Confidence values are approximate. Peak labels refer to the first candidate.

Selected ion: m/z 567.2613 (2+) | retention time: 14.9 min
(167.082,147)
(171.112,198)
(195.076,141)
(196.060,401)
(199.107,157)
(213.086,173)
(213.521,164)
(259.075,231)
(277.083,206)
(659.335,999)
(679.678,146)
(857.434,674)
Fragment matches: 659.335 -> y(7)+, 857.434 -> y(9)+, 259.075 -> b(2)-H2O+, 277.083 -> b(2)+, 171.112 -> int(PT-CO), 213.086 -> b(2)-CH4SO+, 199.107 -> int(PT)
Likeliest peptide: EM(ox)PTPGSEAAK
Certainty: uncertain, 60%
Competing matches: none of these (uncertain, 40%)

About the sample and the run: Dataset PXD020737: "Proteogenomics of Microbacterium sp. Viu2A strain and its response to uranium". The sample was taken from Microbacterium sp. Shotgun proteomics of the bacterium Microbacterium sp. Viu2A exposed to 10 µM uranyl nitrate versus an unexposed control. Cells were sampled 30 min, 4 h and 24 h after exposure, and proteins were identified against a database derived from the strain's complete genome. Experimental condition: strain: Viu2A. Enzymatic digestion was performed using trypsin. Measurements were performed with Q Exactive HF as the instrument.